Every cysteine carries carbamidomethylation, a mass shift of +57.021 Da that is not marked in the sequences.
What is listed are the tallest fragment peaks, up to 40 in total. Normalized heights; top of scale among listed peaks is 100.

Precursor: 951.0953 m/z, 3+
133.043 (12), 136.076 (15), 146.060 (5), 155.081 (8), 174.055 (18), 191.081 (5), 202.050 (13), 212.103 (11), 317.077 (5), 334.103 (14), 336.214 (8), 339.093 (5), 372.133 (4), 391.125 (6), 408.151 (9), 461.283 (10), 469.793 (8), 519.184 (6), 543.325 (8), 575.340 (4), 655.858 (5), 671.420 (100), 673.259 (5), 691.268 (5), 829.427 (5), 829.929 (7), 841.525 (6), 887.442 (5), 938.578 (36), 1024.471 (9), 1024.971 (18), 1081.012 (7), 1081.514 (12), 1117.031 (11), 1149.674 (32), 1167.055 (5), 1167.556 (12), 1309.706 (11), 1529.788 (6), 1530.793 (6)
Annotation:
133.043 immonium C(cam)
136.076 immonium Y
155.081 internal PG
191.081 a1
212.103 internal PN
334.103 b2
336.214 y6(2+)
372.133 internal CPN
391.125 b3
461.283 y4
469.793 y9(2+)
519.184 b4
575.340 y11(2+)
671.420 y6
673.259 b6-H2O
691.268 b6
829.427 y16(2+)
829.929 y16(2+) isotope
841.525 y8
938.578 y9
1024.471 y19(2+)
1024.971 y19(2+) isotope
1081.012 y20(2+)
1081.514 y20(2+) isotope
1149.674 y11
1167.055 y22(2+)
1167.556 y22(2+) isotope
1309.706 y12
1529.788 y14
1530.793 y14 isotope
Possible identities:
  W[Dioxidation]DGQTAICDDGAGYCPNPGIPIGTRK 90%
Mass error: -2.1 ppm
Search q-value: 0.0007

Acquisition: The sample material stems from Mus musculus. Experimental condition: material: blood plasma. enzyme=trypsin. The fragmentation method was HCD.